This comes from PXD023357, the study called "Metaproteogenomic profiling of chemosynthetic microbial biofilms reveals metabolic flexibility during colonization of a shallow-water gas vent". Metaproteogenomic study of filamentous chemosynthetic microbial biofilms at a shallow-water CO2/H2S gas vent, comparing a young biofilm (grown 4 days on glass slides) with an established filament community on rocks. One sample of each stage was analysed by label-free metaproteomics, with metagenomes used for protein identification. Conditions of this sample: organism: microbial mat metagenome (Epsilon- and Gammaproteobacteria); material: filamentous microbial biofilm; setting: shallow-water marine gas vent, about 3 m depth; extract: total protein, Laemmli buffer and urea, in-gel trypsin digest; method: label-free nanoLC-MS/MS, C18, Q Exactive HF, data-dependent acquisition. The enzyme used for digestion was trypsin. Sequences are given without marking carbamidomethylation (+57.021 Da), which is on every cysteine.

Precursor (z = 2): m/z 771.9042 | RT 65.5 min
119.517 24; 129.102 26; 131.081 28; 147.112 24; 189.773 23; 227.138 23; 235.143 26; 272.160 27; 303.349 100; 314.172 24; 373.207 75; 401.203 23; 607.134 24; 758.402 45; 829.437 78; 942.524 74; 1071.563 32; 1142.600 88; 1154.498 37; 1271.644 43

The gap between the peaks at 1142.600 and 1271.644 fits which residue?
They sit 129.044 apart, and that matches glutamate (E) (residue mass 129.043).

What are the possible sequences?
SAIEAELAAEGKPEK
Match confidence: confident, 99%

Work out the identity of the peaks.
y1 +K = 147.11 | y3 +PE = 373.21 | y7 = 758.40 | y8 +A = 829.44 | y9 +L = 942.52 | y10 +E = 1071.56 | y11 +A = 1142.60 | y12 +E = 1271.64 | b3 +SAI = 272.16 | b4 +E = 401.20 | y1-H2O = 129.10 | a2 = 131.08 | internal-AIE = 314.17

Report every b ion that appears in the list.
b3 and b4.

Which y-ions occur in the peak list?
y1, y3, y7, y8, y9, y10, y11 and y12.